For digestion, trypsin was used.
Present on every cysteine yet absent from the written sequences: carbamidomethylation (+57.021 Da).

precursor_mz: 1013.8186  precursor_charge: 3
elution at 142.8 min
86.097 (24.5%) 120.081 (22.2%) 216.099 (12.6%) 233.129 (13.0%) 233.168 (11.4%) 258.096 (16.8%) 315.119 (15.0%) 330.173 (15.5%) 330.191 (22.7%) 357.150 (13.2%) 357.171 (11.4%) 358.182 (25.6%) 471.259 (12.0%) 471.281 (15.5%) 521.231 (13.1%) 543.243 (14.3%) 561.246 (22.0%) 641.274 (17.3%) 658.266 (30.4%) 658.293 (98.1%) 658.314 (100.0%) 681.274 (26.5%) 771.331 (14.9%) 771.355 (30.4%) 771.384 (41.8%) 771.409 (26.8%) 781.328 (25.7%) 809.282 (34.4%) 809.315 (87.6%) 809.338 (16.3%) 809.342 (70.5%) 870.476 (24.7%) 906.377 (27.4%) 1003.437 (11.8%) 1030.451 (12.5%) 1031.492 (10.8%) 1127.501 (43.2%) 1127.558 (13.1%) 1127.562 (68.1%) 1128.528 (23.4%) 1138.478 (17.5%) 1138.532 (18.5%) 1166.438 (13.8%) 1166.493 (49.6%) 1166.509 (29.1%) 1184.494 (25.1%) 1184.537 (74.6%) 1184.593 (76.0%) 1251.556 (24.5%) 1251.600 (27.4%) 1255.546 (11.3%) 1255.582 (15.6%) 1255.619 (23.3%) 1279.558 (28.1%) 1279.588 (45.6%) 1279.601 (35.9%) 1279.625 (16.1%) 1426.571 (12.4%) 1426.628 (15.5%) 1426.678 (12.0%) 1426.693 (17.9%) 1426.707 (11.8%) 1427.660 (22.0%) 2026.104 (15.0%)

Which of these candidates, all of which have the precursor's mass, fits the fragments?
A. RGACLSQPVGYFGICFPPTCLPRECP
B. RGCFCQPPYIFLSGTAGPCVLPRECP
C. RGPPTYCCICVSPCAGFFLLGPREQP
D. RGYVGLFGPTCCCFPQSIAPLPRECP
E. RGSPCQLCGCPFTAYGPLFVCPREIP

RGCFCQPPYIFLSGTAGPCVLPRECP, choice B. A count of matched b and y ions gives 3 for A, 16 for B, 1 for C, 3 for D and 2 for E.

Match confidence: high
Peak assignments: 658.29 [y5], 809.32 [b6], 1184.54 [y10], 1166.49 [b9], 771.38 [y6], 1166.51 [y10-H2O], 1279.56 [b10], 906.38 [b7], 1251.60 [y22-NH3++], 681.27 [b5], 781.33 [a6], 358.18 [internal-PPY], 870.48 [y7], 86.10 [Imm-L/I], 120.08 [Imm-F], 561.25 [y4], 641.27 [y5-NH3], 258.10 [y2-H2O], 1255.58 [y11], 1426.63 [b11], 543.24 [y4-H2O], 521.23 [b4], 1127.56 [y9], 1030.45 [y8], 471.26 [internal-PPYI], 1003.44 [b8]